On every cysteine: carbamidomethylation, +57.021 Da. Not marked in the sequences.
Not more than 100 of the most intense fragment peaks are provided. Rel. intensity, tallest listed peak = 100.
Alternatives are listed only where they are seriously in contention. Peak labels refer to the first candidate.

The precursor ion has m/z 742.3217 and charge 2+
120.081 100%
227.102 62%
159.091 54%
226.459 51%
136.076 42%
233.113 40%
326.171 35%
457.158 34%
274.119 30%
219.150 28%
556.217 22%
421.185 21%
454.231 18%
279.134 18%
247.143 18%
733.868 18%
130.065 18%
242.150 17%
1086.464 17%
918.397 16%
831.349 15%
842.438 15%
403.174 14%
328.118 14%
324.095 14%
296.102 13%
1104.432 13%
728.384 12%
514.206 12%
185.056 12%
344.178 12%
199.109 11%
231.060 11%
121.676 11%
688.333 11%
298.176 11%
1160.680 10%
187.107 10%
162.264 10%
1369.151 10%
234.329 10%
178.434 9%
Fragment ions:
| m/z | ion |
|---|---|
| 120.081 | immonium F |
| 159.091 | immonium W |
| 231.060 | b2 |
| 233.113 | y2 |
| 326.171 | int. PEV |
| 328.118 | b3 |
| 403.174 | int. FSW-H2O |
| 421.185 | int. FSW |
| 454.231 | int. PEVQ |
| 457.158 | b4 |
| 556.217 | b5 |
| 688.333 | int. PEVQFS |
| 831.349 | b7 |
| 918.397 | b8 |
| 1086.464 | b9-H2O |
What it could be:
1. DDPEVQFSWFVD - 0.99
Explained intensity: 46%
Bond coverage: 7 of 11
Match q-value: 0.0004

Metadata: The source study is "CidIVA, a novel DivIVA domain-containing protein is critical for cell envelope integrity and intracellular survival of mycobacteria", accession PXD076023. The study examines the function of DivIVA-domain proteins of Mycobacterium smegmatis, here the interaction partners of Msm5083 in lipid biogenesis. Anti-FLAG immunoprecipitates from a strain expressing 3XFLAG-tagged Msm5083 and from a control strain carrying the empty 3XFLAG vector, both grown 12 h, were compared in four biological replicates each. Recorded for this sample: organism: Mycobacterium smegmatis; material: cell lysate immunoprecipitate; treatment: anti-FLAG pull-down; time: 12 h growth. Proteins were digested with trypsin. Spectra from orbitrap, fragmentation method HCD.